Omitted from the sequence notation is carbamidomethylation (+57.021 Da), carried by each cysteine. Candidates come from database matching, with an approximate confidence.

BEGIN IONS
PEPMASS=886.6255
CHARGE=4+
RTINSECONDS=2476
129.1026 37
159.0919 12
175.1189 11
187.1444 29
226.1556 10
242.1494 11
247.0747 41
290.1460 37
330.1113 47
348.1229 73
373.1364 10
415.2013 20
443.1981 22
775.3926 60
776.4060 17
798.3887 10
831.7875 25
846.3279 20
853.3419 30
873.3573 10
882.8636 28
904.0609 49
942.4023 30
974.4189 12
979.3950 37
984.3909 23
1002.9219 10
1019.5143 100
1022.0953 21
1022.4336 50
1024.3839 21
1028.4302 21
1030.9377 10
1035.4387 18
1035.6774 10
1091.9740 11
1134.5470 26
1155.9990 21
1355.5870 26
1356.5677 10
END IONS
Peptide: MDTIQEDPSTDSHMDEDGFEKDPFPNSSTAAK picked at isotope +1
Match probability: 60%
Alternatives: MDTIQ[+0.9840]EDPSTDSHMDEDGFEKDPFPNSSTAAK (prob. 30%)
Interpreted peaks, assuming the first: 129.1026 [y(1)-H2O], 242.1494 [int IQ], 247.0747 [b(2)], 330.1113 [b(3)-H2O], 348.1229 [b(3)], 373.1364 [int QED], 443.1981 [b(4)-H2O], 775.3926 [y(8)], 798.3887 [y(15) 2+], 904.0609 [y(25) 3+], 942.4023 [y(26) 3+], 1019.5143 [y(10)], 1134.5470 [y(11)], 1355.5870 [y(25) 2+]

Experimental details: Origin (species): Homo sapiens. Digestion protease: trypsin. Ion dissociation was performed by HCD.